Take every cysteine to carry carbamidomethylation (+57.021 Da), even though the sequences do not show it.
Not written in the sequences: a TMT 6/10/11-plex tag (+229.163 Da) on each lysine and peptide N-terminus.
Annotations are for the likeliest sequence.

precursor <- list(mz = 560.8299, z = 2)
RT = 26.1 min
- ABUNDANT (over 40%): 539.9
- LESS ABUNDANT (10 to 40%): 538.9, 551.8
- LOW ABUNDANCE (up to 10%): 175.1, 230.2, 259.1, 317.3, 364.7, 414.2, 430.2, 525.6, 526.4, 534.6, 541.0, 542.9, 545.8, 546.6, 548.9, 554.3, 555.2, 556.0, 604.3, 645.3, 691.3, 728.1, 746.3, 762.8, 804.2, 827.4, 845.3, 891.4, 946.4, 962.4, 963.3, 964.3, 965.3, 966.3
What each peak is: y8 = 804.2 | b6 = 746.3 | b7 = 845.3 | b8 = 946.4 | parent-H2O(2+) = 551.8
Proposed sequence: SLSGATVTR, 0.99
PTMs: only the fixed ones; Molecular formula: C44[13C]4H86N13[15N]O16; Mass error: +0.2 ppm; Matched intensity: 24%; Protein: Phosphatidylinositol 4-phosphate 3-kinase C2 domain-containing subunit alpha (Pik3c2a, Q61194); Residues: 328-336; Stretches of unproven order: L2-T6

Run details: The sample derives from Mus musculus. Digested with trypsin. The technique used to fragment the peptides was CID. Low-resolution MS/MS; allow 0.5 m/z on fragment masses.